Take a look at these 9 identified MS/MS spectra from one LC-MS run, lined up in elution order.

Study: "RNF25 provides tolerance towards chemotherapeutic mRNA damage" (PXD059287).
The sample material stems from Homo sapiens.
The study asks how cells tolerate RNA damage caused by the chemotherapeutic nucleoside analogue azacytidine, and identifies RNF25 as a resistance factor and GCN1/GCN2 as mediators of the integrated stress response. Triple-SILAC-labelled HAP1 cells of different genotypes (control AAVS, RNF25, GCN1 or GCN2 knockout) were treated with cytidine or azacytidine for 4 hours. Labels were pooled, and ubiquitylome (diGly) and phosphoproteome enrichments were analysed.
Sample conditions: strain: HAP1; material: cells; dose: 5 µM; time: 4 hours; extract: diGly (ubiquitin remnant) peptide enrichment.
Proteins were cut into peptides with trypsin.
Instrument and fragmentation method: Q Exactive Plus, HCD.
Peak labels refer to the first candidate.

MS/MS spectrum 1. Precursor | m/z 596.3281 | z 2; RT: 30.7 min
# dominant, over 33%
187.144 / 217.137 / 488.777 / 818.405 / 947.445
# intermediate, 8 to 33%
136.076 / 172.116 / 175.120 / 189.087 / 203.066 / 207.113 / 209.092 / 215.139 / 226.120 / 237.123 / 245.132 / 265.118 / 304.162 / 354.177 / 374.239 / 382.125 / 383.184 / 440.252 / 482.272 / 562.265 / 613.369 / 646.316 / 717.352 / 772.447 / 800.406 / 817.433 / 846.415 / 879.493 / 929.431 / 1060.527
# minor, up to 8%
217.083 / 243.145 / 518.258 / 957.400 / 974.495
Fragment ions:
m/z 374.239: y2+
m/z 613.369: y5+
m/z 226.120: b2+
m/z 818.405: b8+
m/z 209.092: b2-NH3+
m/z 562.265: b5-NH3+
m/z 800.406: b8-H2O+
Possible identities:
1) QPPQQPAAK(gg)I (90%)
Theoretical neutral mass: 1190.6408 Da | Precursor error: +0.7 ppm | Bond coverage: 3 of 9 | From protein: Coiled-coil domain-containing protein 86 (CCDC86, Q9H6F5) | Residues: 351-360 | Precursor neutral mass: 1190.642 Da | Residues whose order the peaks leave open: Q1-P2, P3-Q5, P6-A8, K9-I10
Likely interfering peptide: MIETAQVDER/2 at m/z 596.29, with y1+ 175.120, b2+ 245.132, y2+ 304.162, y4+ 518.258, y5+ 646.316, y6+ 717.352, y8+ 947.445, y9+ 1060.527

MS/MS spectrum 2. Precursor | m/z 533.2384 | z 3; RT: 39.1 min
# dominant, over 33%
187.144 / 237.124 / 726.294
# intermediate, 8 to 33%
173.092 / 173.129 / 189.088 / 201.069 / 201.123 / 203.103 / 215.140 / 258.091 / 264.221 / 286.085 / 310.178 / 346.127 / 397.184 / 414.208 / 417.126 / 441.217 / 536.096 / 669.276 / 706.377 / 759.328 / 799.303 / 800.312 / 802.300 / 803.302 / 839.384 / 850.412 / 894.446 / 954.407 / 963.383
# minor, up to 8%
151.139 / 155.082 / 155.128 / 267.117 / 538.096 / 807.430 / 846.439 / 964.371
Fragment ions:
m/z 310.178: y2+
m/z 441.217: y3+
m/z 669.276: y4+
m/z 726.294: y5+
m/z 839.384: y6+
m/z 954.407: y7+
m/z 414.208: b3+
m/z 759.328: b6+
m/z 397.184: b3-NH3+
m/z 346.127: int. TED
m/z 417.126: int. GC[+125.0477]M
Possible identities:
1) NGK[+114.0429]TEDLGC[+125.0477]MYK (90%)
From protein: Cullin-3 (CUL3, Q13618) | Residues: 290-301 | Precursor neutral mass: 1596.693 Da

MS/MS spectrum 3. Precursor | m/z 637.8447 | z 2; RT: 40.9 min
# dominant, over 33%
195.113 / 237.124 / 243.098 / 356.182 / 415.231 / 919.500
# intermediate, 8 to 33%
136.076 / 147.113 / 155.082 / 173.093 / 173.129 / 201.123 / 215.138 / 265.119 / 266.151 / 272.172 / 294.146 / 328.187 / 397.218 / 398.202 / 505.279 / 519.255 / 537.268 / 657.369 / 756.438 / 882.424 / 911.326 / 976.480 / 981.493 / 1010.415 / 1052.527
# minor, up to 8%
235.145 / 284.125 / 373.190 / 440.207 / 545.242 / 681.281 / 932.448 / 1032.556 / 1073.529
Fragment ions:
m/z 147.113: y1+
m/z 415.231: y4+
m/z 657.369: y5+
m/z 756.438: y6+
m/z 919.500: y7+
m/z 243.098: b2+
m/z 356.182: b3+
m/z 397.218: y4-H2O+
m/z 398.202: y4-NH3+
m/z 328.187: a3+
m/z 155.082: int. PG
m/z 505.279: int. YVK(gg)
m/z 136.076: imm. Y
Possible identities:
1) (ac)-AELYVK(gg)PGNK (99%)
Theoretical neutral mass: 1273.6667 Da | Precursor error: +6.4 ppm | Bond coverage: 6 of 9 | From protein: Steroid receptor RNA activator 1 (SRA1, Q9HD15) | Residues: 2-11 | Precursor neutral mass: 1273.675 Da | Residues whose order the peaks leave open: A1-E2, P7-N9

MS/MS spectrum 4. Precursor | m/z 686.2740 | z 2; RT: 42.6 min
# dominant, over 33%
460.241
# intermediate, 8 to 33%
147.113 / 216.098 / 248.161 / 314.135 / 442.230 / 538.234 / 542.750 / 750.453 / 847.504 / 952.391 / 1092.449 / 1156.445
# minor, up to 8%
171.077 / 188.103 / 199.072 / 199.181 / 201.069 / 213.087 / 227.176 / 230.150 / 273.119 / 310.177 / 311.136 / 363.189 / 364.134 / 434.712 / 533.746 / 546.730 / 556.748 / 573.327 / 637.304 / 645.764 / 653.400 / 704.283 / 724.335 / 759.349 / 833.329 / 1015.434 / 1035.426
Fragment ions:
m/z 147.113: y1+
m/z 310.177: y2+
m/z 538.234: y3+
m/z 637.304: y4+
m/z 724.335: y5+
m/z 952.391: y6+
m/z 1156.445: y8+
m/z 216.098: b2+
m/z 273.119: b3+
m/z 1035.426: y7-CH4SO+
m/z 1092.449: y8-CH4SO+
m/z 199.072: b2-NH3+
m/z 188.103: a2+
Possible identities:
1) TNGM[+15.9949]C[+125.0477]SVC[+125.0477]YK (90%)
Precursor neutral mass: 1370.533 Da

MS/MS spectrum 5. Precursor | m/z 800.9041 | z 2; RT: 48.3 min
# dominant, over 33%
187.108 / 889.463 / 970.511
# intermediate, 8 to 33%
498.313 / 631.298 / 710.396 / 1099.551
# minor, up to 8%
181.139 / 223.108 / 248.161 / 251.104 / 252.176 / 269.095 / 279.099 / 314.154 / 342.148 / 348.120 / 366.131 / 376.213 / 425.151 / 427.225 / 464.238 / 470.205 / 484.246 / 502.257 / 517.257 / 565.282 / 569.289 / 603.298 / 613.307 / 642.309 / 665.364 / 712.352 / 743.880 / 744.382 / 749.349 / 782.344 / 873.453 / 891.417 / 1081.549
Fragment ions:
m/z 248.161: y2+
m/z 464.238: y4+
m/z 565.282: y5+
m/z 889.463: y8+
m/z 342.148: b2+
m/z 470.205: b3+
m/z 569.289: b8++
m/z 314.154: a2+
Possible identities:
1) C[+125.0477]LQK[+114.0429]PNLTTDTK (90%)
From protein: Lysine-specific demethylase 5B (KDM5B, Q9UGL1) | Residues: 193-204 | Precursor neutral mass: 1599.794 Da

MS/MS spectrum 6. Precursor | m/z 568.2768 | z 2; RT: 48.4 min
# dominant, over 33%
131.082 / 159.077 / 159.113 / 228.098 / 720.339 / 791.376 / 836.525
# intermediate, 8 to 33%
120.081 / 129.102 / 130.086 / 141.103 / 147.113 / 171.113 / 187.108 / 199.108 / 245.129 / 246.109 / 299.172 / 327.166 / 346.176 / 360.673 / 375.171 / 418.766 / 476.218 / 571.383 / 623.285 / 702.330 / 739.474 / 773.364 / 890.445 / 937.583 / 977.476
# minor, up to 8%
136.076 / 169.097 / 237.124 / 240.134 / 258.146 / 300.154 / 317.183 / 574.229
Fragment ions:
m/z 147.113: y1+
m/z 375.171: y2+
m/z 476.218: y3+
m/z 623.285: y4+
m/z 720.339: y5+
m/z 360.673: y5++
m/z 791.376: y6+
m/z 890.445: y7+
m/z 977.476: y8+
m/z 159.077: b2+
m/z 246.109: b3+
m/z 129.102: y1-H2O+
m/z 130.086: y1-NH3+
m/z 702.330: y5-H2O+
m/z 773.364: y6-H2O+
m/z 228.098: b3-H2O+
m/z 327.166: b4-H2O+
m/z 131.082: a2+
m/z 141.103: int. AP-CO
m/z 159.113: int. SV-CO
m/z 169.097: int. AP
m/z 171.113: int. VA
m/z 187.108: int. SV
m/z 240.134: int. ASV-H2O
m/z 245.129: int. PF
m/z 258.146: int. ASV
m/z 346.176: int. PFT
m/z 120.081: imm. F
Possible identities:
1) SASVAPFTC[+125.0477]K (90%)
From protein: Nuclear pore complex protein Nup153 (NUP153, P49790) | Residues: 1057-1066 | Precursor neutral mass: 1134.539 Da
Likely interfering peptide: TPTPPAPTLLK/2 at m/z 568.34, with b2+ 199.108, b3+ 300.154, y5+ 571.383, y7+ 739.474, y8+ 836.525

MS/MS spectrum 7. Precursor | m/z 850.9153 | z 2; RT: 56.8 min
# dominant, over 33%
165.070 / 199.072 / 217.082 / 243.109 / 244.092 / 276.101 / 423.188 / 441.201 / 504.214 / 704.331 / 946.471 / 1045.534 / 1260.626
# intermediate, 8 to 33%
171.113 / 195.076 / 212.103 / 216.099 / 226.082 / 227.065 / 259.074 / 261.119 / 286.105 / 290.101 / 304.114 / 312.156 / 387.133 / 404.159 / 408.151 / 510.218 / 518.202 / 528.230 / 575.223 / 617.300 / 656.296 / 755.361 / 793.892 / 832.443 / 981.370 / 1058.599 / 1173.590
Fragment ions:
m/z 504.214: y3+
m/z 617.300: y4+
m/z 704.331: y5+
m/z 946.471: y6+
m/z 1045.534: y7+
m/z 1173.590: y8+
m/z 1260.626: y9+
m/z 312.156: b3+
m/z 441.201: b4+
m/z 528.230: b5+
m/z 656.296: b6+
m/z 755.361: b7+
m/z 423.188: b4-H2O+
m/z 510.218: b5-H2O+
m/z 199.072: int. SE-H2O
m/z 216.099: int. SQ
m/z 217.082: int. SE
m/z 286.105: int. SES-H2O
m/z 304.114: int. SES
Possible identities:
1) [-17.0265]-QLSESQVK[+114.0429]SLC[+125.0477]EK (90%)
From protein: Serine/threonine-protein phosphatase 2A catalytic subunit alpha isoform (PPP2CA, P67775) | Residues: 22-34 | Precursor neutral mass: 1699.816 Da

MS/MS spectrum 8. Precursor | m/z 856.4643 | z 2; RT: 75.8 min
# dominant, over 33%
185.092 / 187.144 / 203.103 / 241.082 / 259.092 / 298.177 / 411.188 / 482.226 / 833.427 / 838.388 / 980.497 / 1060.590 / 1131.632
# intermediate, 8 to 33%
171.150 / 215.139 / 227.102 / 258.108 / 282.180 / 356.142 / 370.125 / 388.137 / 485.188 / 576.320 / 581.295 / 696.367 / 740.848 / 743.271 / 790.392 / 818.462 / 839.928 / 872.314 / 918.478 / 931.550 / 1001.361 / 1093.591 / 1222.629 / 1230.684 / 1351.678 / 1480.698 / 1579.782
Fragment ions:
m/z 576.320: y5+
m/z 818.462: y6+
m/z 931.550: y7+
m/z 1060.590: y8+
m/z 1131.632: y9+
m/z 1230.684: y10+
m/z 411.188: b4+
m/z 482.226: b5+
m/z 581.295: b6+
m/z 258.108: int. ADA
Possible identities:
1) (pyro)-QLADAVAELK(gg)LNAMK (85%)
Theoretical neutral mass: 1710.8975 Da | Precursor error: +9.7 ppm | Bond coverage: 7 of 14 | From protein: Tax1-binding protein 1 (TAX1BP1, Q86VP1) | Residues: 404-418 | Precursor neutral mass: 1710.914 Da | Residues whose order the peaks leave open: Q1-D4, L11-K15

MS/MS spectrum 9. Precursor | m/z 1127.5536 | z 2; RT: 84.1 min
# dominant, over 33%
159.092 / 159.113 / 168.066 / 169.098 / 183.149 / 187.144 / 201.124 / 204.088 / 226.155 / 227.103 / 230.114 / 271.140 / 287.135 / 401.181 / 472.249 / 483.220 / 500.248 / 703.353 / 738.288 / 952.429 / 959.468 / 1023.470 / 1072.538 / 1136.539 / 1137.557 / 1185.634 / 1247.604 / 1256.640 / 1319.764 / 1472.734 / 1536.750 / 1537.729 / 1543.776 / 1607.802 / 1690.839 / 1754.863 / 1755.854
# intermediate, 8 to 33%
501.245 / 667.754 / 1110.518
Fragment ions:
m/z 738.288: y5+
m/z 952.429: y7+
m/z 1023.470: y8+
m/z 1136.539: y9+
m/z 1536.750: y13+
m/z 1607.802: y14+
m/z 1754.863: y15+
m/z 230.114: b2+
m/z 287.135: b3+
m/z 401.181: b4+
m/z 500.248: b5+
m/z 959.468: y8-CH4SO+
m/z 1185.634: y10-CH4SO+
m/z 483.220: b5-NH3+
m/z 271.140: int. GNV
m/z 1755.854: y15+ M+1
Possible identities:
1) TQGNVFATDAILATLM[+15.9949]SC[+125.0477]TR (90%)
From protein: Eukaryotic translation initiation factor 3 subunit D (EIF3D, O15371) | Residues: 241-260 | Precursor neutral mass: 2253.093 Da